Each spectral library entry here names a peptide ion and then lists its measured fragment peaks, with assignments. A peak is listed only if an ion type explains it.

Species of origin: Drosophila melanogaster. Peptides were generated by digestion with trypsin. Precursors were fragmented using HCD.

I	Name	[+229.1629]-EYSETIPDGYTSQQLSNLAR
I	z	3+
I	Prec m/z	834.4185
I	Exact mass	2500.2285
peak_mz	INTENSITY	Ion
136.076	34	immonium Y
175.119	30	y1
185.092	13	PD-CO internal
201.124	8	LS internal
213.087	36	PD internal
230.170	16	whole tag
246.157	14	y2
270.109	43	PDG internal
359.214	22	b1
359.241	7	y3
473.284	9	y4
522.278	22	b2
560.316	29	y5
609.310	23	b3
673.400	26	y6
710.358	19	a4
738.353	74	b4
801.459	26	y7
811.405	26	a5
821.390	52	b5-H2O
839.401	100	b5
912.492	7	y8-NH3
924.491	14	a6
929.518	17	y8
934.475	17	b6-H2O
952.486	34	b6
1016.550	31	y9
1117.599	25	y10
1337.683	16	y12
1338.685	18	y12 isotope
1452.712	8	y13
1453.715	10	y13 isotope
1549.763	16	y14
1550.766	21	y14 isotope
Confidence: 99%

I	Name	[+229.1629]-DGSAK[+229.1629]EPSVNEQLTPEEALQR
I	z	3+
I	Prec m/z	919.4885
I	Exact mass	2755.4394
peak_mz	INTENSITY	Ion
175.119	42	y1
227.103	12	EP internal
230.170	55	whole tag
345.198	100	b1
356.146	11	PEE internal
427.184	11	PEEA internal
487.300	23	y4
523.799	23	b6++
615.842	22	b8++
616.343	36	y5
665.378	11	b9++
722.398	17	b10++
786.920	24	b11++
842.438	56	y7
850.948	26	b12++
943.486	26	y8
949.508	10	b14-NH3++
1046.594	10	b6
1056.569	18	y9
1184.629	16	y10
1313.669	9	y11
1427.716	16	y12
1710.873	18	y15
1711.872	29	y15 isotope
Confidence: 99%

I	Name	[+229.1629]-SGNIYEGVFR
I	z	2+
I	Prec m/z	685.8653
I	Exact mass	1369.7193
peak_mz	INTENSITY	Ion
112.087	10	immonium R-NH3
120.081	100	immonium F
136.076	46	immonium Y
158.093	19	y1-NH3
175.119	60	y1
230.170	55	whole tag
305.161	23	y2-NH3
317.203	11	b1
350.135	9	YEG internal
478.278	35	y4
488.268	38	b3
573.357	26	a4
601.352	50	b4
764.416	22	b5
770.385	13	y6
893.459	23	b6
950.480	42	b7
1054.535	12	y9
Confidence: 99%